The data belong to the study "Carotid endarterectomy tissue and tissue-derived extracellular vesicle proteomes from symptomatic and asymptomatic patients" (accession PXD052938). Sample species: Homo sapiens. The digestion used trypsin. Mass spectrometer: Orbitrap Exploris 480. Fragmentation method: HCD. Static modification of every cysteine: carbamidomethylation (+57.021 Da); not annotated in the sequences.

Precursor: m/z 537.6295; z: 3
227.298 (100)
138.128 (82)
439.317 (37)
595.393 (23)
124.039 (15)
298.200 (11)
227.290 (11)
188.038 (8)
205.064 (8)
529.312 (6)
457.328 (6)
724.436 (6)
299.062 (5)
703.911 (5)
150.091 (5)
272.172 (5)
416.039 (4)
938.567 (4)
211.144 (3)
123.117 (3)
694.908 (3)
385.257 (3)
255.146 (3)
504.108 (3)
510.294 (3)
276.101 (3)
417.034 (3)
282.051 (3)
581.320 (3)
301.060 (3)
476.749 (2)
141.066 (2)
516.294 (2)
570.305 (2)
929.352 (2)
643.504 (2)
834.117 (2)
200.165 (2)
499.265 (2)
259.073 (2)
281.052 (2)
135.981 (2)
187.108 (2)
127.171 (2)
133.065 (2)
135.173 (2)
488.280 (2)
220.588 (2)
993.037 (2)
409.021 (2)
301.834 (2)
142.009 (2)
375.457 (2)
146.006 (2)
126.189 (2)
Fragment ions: {"b2-CH4SO": 141.066, "b2": 205.064, "y2-NH3": 255.146, "y2": 272.172, "b3": 276.101, "y5 2+": 298.200, "y3": 385.257, "precursor-CH4SO 3+": 516.294, "y9-H2O 2+": 529.312, "y5": 595.393, "y12-H2O 2+": 694.908, "y12 2+": 703.911, "y6": 724.436, "y8": 938.567}
Sequence: GM(ox)AFLHTLEPLIPR (0.99)
Mods: oxidation on M2
Elemental formula: C74H119N19O19S
Monoisotopic mass: 1609.8650 Da
Error: +1.0 ppm
Explained intensity: 20%
Bonds covered: 7 of 13
Protein match: Scaffold protein ILK (ILK, Q13418)
Location: 304-317
Precursor neutral mass: 1609.867 Da